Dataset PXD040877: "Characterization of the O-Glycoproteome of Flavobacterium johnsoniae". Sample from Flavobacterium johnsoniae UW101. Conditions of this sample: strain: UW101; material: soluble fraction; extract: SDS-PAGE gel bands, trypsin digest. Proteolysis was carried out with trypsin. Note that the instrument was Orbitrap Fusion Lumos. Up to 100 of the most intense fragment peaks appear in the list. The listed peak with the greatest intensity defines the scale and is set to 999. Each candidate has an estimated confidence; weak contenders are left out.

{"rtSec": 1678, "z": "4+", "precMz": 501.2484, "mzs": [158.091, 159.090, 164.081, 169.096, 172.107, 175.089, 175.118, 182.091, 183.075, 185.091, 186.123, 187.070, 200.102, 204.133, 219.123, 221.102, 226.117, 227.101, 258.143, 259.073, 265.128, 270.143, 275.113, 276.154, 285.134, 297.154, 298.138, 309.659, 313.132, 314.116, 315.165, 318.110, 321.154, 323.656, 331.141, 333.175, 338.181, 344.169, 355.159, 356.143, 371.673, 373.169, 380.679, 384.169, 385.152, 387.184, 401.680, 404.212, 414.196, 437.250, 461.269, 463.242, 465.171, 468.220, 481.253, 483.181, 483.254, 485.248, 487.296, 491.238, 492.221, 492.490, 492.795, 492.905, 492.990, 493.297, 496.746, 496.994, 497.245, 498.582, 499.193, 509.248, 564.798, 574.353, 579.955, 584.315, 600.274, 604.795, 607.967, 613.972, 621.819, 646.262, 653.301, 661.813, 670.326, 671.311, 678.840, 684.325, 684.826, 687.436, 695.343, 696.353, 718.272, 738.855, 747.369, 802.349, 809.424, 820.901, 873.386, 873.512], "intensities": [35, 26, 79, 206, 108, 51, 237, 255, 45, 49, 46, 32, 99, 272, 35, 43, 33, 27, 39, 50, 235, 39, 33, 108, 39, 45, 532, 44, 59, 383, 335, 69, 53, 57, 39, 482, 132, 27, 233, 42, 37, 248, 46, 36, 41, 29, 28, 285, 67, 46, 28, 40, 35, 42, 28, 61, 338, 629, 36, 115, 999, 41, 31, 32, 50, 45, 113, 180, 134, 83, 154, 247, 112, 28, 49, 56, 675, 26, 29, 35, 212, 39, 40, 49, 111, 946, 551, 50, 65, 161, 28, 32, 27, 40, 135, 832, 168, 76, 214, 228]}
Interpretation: (+26)-HTPFHNNYRPQFYVR (confidence 75%); else (+26)-HTPFHNNYRPQFVYR (confidence 5%); else something else (confidence 20%)
The order of two neighbouring residues is in doubt.
Neutral mass: 2000.964 Da
Ions assigned, taking the likeliest candidate: y1-NH3 at 158.09; b1 at 164.08; y1 at 175.12; b2 at 265.13; b5++ at 323.66; b3-H2O at 344.17; b6-H2O++ at 371.67; b6++ at 380.68; y3 at 437.25; a4 at 481.25; b4-H2O at 491.24; p-H2O++++ at 496.75; p-NH3++++ at 496.99; p-NH3++++ isotope at 497.25; y11+++ at 498.58; b4 at 509.25; y8++ at 564.80; y13+++ at 579.96; y4 at 584.32; y9++ at 621.82; y10-NH3++ at 670.33; y10++ at 678.84; y5-NH3 at 695.34; y11-NH3++ at 738.86; y11++ at 747.37; y6 at 809.42; y12++ at 820.90